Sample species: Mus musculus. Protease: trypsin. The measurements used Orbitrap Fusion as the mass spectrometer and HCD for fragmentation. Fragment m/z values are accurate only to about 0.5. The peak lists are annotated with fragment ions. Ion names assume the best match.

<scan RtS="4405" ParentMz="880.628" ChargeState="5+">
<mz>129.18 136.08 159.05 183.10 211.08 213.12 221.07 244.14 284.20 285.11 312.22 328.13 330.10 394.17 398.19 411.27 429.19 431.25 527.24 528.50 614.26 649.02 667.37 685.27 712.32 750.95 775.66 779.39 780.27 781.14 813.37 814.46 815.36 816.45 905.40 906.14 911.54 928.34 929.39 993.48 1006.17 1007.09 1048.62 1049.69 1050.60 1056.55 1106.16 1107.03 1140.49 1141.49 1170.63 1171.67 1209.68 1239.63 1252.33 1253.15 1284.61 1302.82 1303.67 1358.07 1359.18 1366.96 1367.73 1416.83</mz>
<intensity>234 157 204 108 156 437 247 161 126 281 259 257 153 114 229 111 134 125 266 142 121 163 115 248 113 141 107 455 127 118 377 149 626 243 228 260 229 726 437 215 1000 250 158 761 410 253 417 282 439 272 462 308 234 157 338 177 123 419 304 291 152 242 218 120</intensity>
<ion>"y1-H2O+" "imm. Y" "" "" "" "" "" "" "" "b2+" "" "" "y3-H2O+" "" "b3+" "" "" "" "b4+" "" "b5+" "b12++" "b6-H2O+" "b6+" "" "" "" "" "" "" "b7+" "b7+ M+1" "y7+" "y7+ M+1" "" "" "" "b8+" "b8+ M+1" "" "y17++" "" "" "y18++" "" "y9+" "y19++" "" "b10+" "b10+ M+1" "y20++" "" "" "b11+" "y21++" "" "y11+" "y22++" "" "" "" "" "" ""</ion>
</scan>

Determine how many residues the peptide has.
Length: 39 residues.

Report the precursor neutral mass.
First m/z − 1.00728, then × 5: 4398.104 Da.

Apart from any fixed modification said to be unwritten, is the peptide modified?
Negative.

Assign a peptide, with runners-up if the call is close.
FHIESAQDPDVGANSVQTYELSPSEHFELDLKPLQENSK
Estimated probability: 0.99
Other candidates: none

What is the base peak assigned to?
What appears at m/z 1006.17 is y17++, namely the last 17 residues (PSEHFELDLKPLQENSK), charge 2+.

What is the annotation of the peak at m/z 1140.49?
What appears at m/z 1140.49 is b10+, namely the first 10 residues (FHIESAQDPD), charge 1+.

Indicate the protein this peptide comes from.
Protocadherin alpha C2 (Pcdhac2, Q91Y09), residues 166 to 204.

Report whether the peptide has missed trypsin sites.
None present.